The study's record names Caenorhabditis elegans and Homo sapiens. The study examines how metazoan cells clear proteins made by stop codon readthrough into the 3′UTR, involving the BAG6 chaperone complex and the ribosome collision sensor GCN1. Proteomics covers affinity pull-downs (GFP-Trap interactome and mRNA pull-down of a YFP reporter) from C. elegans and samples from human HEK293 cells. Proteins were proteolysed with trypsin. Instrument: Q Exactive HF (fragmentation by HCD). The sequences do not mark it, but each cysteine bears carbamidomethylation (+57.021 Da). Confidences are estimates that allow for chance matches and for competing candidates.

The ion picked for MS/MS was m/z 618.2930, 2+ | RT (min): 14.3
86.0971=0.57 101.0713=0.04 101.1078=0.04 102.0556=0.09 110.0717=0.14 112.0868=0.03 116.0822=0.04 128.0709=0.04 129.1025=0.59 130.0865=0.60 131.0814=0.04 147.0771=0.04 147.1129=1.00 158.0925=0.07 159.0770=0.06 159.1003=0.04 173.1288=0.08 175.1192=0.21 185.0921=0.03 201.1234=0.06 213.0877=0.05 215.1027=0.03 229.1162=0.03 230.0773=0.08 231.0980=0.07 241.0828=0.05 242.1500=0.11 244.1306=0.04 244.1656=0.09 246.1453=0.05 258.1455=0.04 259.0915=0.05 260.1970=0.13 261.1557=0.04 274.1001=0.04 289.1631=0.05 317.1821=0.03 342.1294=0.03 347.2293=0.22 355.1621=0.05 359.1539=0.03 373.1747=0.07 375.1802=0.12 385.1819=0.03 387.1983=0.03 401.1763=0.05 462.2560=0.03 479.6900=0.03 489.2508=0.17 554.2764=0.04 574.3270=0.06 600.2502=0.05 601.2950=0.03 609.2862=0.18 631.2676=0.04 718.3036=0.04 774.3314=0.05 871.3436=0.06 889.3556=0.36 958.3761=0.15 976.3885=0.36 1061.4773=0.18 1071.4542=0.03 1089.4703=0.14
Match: EETREEDSIK (99%)
PTMs: none
Elemental formula: C49H82N14O23
Backbone bonds with an ion: 5 of 9
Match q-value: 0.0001
From protein: Endoplasmin homolog (enpl-1, Q22235)
Residues: 36-45
Neutral mass: 1234.571 Da
Residues the ladder does not order: T3-E6
Ion assignments:
86.0971=0.57 [immonium L/I] 101.0713=0.04 [?] 101.1078=0.04 [immonium K] 102.0556=0.09 [a1] 110.0717=0.14 [?] 112.0868=0.03 [immonium R-NH3] 116.0822=0.04 [?] 128.0709=0.04 [?] 129.1025=0.59 [y1-H2O] 130.0865=0.60 [y1-NH3] 131.0814=0.04 [?] 147.0771=0.04 [?] 147.1129=1.00 [y1] 158.0925=0.07 [?] 159.0770=0.06 [?] 159.1003=0.04 [?] 173.1288=0.08 [int. SI-CO] 175.1192=0.21 [?] 185.0921=0.03 [?] 201.1234=0.06 [int. SI] 213.0877=0.05 [?] 215.1027=0.03 [?] 229.1162=0.03 [?] 230.0773=0.08 [?] 231.0980=0.07 [a2] 241.0828=0.05 [b2-H2O] 242.1500=0.11 [?] 244.1306=0.04 [?] 244.1656=0.09 [?] 246.1453=0.05 [?] 258.1455=0.04 [?] 259.0915=0.05 [b2] 260.1970=0.13 [y2] 261.1557=0.04 [?] 274.1001=0.04 [?] 289.1631=0.05 [?] 317.1821=0.03 [?] 342.1294=0.03 [b3-H2O] 347.2293=0.22 [y3] 355.1621=0.05 [?] 359.1539=0.03 [?] 373.1747=0.07 [?] 375.1802=0.12 [?] 385.1819=0.03 [?] 387.1983=0.03 [int. ETR] 401.1763=0.05 [?] 462.2560=0.03 [y4] 479.6900=0.03 [b8-H2O 2+] 489.2508=0.17 [y8 2+] 554.2764=0.04 [?] 574.3270=0.06 [?] 600.2502=0.05 [?] 601.2950=0.03 [?] 609.2862=0.18 [precursor-H2O 2+] 631.2676=0.04 [?] 718.3036=0.04 [?] 774.3314=0.05 [b6] 871.3436=0.06 [b7-H2O] 889.3556=0.36 [b7] 958.3761=0.15 [b8-H2O] 976.3885=0.36 [b8] 1061.4773=0.18 [a9] 1071.4542=0.03 [b9-H2O] 1089.4703=0.14 [b9]